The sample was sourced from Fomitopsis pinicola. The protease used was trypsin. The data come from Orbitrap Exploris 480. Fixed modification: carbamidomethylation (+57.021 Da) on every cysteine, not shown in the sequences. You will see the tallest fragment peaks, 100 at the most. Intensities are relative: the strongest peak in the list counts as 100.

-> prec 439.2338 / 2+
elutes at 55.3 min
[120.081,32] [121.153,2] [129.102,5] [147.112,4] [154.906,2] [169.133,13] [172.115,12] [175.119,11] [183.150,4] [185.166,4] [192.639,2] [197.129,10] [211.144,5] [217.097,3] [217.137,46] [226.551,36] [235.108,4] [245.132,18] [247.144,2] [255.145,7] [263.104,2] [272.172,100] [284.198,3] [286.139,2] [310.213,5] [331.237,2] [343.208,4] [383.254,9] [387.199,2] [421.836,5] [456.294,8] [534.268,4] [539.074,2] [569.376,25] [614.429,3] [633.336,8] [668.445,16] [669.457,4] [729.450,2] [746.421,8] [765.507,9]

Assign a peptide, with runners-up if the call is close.
MLVFDPR [almost certain]

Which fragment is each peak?
120.081 → imm(F)
175.119 → y1
217.137 → a2
235.108 → FD-CO internal
245.132 → b2
247.144 → VF internal
255.145 → y2-NH3
263.104 → FD internal
272.172 → y2
387.199 → y3
534.268 → y4
633.336 → y5
746.421 → y6